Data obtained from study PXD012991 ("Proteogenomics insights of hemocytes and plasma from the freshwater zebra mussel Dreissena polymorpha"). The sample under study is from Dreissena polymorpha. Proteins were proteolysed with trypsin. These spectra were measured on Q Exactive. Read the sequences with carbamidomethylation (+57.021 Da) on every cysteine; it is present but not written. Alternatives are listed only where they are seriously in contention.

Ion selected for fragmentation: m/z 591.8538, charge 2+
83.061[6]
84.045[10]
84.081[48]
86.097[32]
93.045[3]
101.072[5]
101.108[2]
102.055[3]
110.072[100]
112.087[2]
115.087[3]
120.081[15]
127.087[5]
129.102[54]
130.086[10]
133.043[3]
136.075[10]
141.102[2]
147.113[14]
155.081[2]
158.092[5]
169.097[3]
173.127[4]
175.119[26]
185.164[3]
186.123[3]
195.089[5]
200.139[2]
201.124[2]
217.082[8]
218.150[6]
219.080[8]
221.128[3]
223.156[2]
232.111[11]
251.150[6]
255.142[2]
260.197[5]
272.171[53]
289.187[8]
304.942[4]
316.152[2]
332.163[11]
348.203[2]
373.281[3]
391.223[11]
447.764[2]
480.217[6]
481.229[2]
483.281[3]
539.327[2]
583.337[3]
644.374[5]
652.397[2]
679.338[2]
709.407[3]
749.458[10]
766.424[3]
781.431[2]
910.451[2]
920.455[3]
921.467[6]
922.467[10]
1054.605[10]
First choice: KGFTPLHIAAK (confidence 99%)
Modified residues: none
Formula: C56H91N15O13
Theoretical neutral mass: 1181.6921 Da
Precursor error: +0.8 ppm
Matched intensity: 59%
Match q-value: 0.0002
Source protein: Ankyrin (DPMN_032706, A0A9D4RKC4)
Protein positions: 540-550
Taxon: Dreissena polymorpha
Precursor neutral mass: 1181.693 Da
Peak labels:
| m/z | ion |
|---|---|
| 110.072 | imm. H |
| 129.102 | y1-H2O |
| 84.081 | imm. K-NH3 |
| 86.097 | imm. L/I |
| 120.081 | imm. F |
| 147.113 | y1 |
| 391.223 | b7++ |
| 1054.605 | y10 |
| 130.086 | y1-NH3 |
| 749.458 | y7 |
| 289.187 | y3 |
| 218.150 | y2 |
| 251.150 | internal-LH |
| 644.374 | b6 |
| 169.097 | b2-NH3 |
| 186.123 | b2 |
| 483.281 | b9++ |
| 583.337 | precursor-NH3++ |
| 348.203 | internal-PLH |
| 539.327 | y5 |
| 201.124 | y2-NH3 |
| 200.139 | y2-H2O |
| 223.156 | internal-LH-CO |
| 101.108 | a1 |
| 447.764 | b8++ |
| 781.431 | b7 |